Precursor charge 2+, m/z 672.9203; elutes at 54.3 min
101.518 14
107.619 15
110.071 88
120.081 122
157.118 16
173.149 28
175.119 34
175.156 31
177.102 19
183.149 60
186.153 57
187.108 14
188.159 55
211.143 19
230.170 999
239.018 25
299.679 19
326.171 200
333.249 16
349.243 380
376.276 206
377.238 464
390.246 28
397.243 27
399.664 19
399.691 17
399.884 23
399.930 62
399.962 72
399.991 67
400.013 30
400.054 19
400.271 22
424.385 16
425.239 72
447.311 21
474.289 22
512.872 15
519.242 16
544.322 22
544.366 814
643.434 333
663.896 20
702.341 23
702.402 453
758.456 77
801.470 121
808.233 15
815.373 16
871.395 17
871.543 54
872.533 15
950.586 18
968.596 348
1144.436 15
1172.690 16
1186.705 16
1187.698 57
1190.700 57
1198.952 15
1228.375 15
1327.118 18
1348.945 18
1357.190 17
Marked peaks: 376.28: y_1 +K[+229.1629] | 447.31: y_2 +A | 544.37: y_3 +P | 643.43: y_4 +V | 758.46: y_5 +D | 871.54: y_6 +L | 968.60: y_7 +P | 377.24: b_1 +[+229.1629]-F | 474.29: b_2 +P | 702.40: b_4 +LD | 801.47: b_5 +V | 950.59: y_7-H2O | 349.24: a_1 | 183.15: int PL-CO | 211.14: int PL | 326.17: int PLD | 425.24: int PLDV | 120.08: immonium F | 230.17: cleaved tag
Top candidate: [+229.1629]-FPLDVPAK[+229.1629] [firm]
Monoisotopic mass: 1343.8219 Da
Error: +3.1 ppm
Intensity explained: 79%
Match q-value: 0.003
Observed mass: 1343.826 Da
Cleavage: one end was not made by the enzyme
Order not shown by the fragments: none

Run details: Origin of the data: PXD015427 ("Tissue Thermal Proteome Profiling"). This one is from Rattus norvegicus. Enzymatic digestion was performed using trypsin. Instrument: Q Exactive (fragmentation by HCD).